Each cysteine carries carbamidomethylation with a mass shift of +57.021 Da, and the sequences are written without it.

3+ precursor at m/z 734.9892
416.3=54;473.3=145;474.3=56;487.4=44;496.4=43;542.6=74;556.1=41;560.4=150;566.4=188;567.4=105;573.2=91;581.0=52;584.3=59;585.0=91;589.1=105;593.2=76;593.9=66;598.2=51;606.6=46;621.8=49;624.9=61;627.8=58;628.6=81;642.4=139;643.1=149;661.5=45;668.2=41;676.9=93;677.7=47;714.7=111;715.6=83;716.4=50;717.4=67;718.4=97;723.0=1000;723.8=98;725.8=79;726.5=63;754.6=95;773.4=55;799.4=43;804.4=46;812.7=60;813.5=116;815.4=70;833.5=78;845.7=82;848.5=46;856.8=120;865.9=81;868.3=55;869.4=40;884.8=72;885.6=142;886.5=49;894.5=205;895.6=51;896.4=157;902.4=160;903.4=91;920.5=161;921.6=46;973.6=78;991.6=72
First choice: RFNSGGLGS[+79.9663]AGQASDGTSGPGSR
Confidence: low, 50%
Not ruled out: RFNS[+79.9663]GGLGSAGQASDGTSGPGSR (very low, 35%)
Ion assignments (top candidate):
| m/z | ion |
|---|---|
| 416.3 | y4+ |
| 473.3 | y5+ |
| 474.3 | y5+ iso1 |
| 496.4 | y11++ |
| 560.4 | y6+ or y12++ |
| 589.1 | y13++ |
| 593.2 | b13-H3PO4++ |
| 642.4 | b13++ |
| 661.5 | y7+ |
| 676.9 | b14-H2O++ |
| 718.4 | y8+ |
| 723.0 | b16-H3PO4++ |
| 773.4 | b17-H3PO4++ |
| 815.4 | y9-H2O+ |
| 833.5 | y9+ |
| 845.7 | b19-H3PO4++ |
| 865.9 | b18++ |
| 894.5 | b19++ |
| 902.4 | y10-H2O+ |
| 903.4 | y10-H2O+ iso1 |
| 920.5 | y10+ |
| 921.6 | y10+ iso1 |
| 991.6 | y11+ |

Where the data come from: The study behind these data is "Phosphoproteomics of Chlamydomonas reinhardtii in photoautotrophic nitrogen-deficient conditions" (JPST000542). Sample conditions: organism: Chlamydomonas reinhardtii; material: cells; genotype: wild type; medium: photoautotrophic, nitrogen-deficient, air with 5% CO2. Proteolysis was carried out with trypsin. Instrument = LTQ Orbitrap. MS2 resolution: low (0.5 m/z tolerance).